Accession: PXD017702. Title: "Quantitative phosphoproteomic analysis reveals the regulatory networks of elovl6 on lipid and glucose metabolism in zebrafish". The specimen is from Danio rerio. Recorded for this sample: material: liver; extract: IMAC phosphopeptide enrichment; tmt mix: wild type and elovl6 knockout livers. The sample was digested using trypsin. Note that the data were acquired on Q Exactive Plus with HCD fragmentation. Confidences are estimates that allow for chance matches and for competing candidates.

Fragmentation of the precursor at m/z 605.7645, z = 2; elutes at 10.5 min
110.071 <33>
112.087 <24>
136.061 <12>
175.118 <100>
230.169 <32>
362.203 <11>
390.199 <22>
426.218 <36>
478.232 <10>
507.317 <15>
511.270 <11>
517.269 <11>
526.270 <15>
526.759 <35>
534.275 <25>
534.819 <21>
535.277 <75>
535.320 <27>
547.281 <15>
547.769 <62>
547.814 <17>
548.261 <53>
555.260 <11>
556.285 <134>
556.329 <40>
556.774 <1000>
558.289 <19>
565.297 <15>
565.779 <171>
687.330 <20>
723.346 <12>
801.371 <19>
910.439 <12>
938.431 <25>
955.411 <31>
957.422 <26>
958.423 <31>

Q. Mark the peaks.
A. 110.071 is Imm-H; 112.087 is Imm-R-NH3; 175.118 is y1; 230.169 is cleaved tag; 362.203 is a1; 390.199 is b1; 426.218 is y4; 555.260 is y5; 556.774 is parent-H3PO4++; 558.289 is b3-H3PO4; 687.330 is b4-H3PO4; 723.346 is y7-H3PO4; 801.371 is b6-H3PO4; 938.431 is b7-H3PO4

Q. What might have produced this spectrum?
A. (tmt)-C(cam)VS(ph)EGGHR
ID confidence: 99%
Runners-up: none

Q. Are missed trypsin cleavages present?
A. No.

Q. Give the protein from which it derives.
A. Polyhomeotic-like protein 3 isoform X1 (si:ch211-230g15.5, A0AC58IRV1), residues 798 to 805.

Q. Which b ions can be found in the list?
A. b1.

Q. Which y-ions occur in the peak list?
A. y1, y4 and y5.